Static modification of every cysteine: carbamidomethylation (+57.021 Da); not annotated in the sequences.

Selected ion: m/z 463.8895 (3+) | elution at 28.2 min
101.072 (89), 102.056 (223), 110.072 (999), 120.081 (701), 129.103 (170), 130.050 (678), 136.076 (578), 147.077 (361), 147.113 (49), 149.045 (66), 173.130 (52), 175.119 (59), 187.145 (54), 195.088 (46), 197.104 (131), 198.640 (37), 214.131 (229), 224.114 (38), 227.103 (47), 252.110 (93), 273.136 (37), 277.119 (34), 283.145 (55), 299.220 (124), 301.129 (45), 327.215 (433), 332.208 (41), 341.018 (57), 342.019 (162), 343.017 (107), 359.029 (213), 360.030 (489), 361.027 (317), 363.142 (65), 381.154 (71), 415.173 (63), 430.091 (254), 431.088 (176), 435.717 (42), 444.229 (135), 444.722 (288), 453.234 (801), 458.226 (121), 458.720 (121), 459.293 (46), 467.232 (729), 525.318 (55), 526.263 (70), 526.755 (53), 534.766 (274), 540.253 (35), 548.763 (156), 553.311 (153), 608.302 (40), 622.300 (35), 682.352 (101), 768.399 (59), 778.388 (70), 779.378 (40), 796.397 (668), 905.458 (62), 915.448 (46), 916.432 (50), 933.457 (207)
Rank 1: GRIPEENHYFQ [0.99]
Mods: none | Calculated mass: 1388.6473 Da | Mass error: -0.5 ppm | Intensity explained: 65% | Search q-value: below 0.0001 | From protein: Pyruvate dehydrogenase E1 component subunit alpha (FUG_LOCUS407464, A0A2H3HTB8) | Location: 399-409 | Protein's organism: Gibberella zeae | Measured neutral mass: 1388.647 Da | Order taken from the database: G1-R2, P4-E5
What each peak is:
110.072,immonium H
467.232,b(8)^2+
120.081,immonium F
130.050,y(1)-NH3
796.397,b(7)
136.076,immonium Y
327.215,b(3)
147.077,y(1)
214.131,b(2)
102.056,immonium E
933.457,b(8)
548.763,b(9)^2+
553.311,b(5)
197.104,b(2)-NH3
299.220,a(3)
458.226,b(8)-H2O^2+
458.720,b(8)-NH3^2+
682.352,b(6)
252.110,internal NH
101.072,immonium Q
381.154,internal ENH
778.388,b(7)-H2O
363.142,internal ENH-H2O
415.173,internal NHY
905.458,a(8)
768.399,a(7)
525.318,a(5)
916.432,b(8)-NH3
227.103,internal PE
915.448,b(8)-H2O
301.129,internal HY
224.114,internal NH-CO
273.136,internal HY-CO
622.300,b(10)^2+
540.253,b(9)-NH3^2+
277.119,y(2)-NH3

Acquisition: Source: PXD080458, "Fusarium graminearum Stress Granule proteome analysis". Source species: Fusarium graminearum. Sample details: extract: stress granule-enriched fraction. Cleavage enzyme: trypsin. Source instrument: Q Exactive.